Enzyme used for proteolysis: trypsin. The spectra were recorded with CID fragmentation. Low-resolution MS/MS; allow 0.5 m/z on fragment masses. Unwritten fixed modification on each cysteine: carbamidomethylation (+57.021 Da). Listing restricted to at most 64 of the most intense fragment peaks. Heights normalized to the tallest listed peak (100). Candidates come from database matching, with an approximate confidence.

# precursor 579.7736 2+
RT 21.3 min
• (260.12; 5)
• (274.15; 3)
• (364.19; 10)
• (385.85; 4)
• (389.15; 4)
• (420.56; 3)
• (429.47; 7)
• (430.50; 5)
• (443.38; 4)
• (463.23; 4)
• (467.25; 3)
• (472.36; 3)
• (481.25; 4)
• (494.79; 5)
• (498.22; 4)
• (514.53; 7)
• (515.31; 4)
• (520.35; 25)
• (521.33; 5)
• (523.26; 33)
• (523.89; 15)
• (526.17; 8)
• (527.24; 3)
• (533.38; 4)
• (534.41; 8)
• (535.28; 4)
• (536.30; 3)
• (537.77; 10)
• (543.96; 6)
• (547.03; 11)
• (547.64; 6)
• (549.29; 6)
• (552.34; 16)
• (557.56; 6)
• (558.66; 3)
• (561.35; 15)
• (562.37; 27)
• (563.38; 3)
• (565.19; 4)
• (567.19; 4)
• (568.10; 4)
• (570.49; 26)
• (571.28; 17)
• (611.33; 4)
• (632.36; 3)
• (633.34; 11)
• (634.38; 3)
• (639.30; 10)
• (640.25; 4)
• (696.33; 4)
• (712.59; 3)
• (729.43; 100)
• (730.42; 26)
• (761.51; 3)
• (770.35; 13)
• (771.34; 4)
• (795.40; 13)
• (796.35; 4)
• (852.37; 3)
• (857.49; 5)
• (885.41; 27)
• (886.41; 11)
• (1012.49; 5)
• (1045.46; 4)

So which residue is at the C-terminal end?
Lysine (K)

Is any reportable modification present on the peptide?
No reportable modification.

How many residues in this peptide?
Peptide length = 10 residues.

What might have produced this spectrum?
ICDHLGVGCK
Certainty: 0.99

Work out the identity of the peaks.
274.15 b2
364.19 y3
389.15 b3
463.23 y4
498.22 a4
520.35 y5
521.33 y5 isotope
523.26 y9^2
526.17 b4
527.24 b4 isotope
611.33 a5
633.34 y6
634.38 y6 isotope
639.30 b5
640.25 b5 isotope
696.33 b6
770.35 y7
771.34 y7 isotope
795.40 b7
796.35 b7 isotope
852.37 b8
885.41 y8
886.41 y8 isotope
1012.49 b9
1045.46 y9

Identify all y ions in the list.
y3, y4, y5, y6, y7, y8 and y9.

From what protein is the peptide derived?
UDP-arabinopyranose mutase (EZY11, A2PZC2), residues 243 to 252.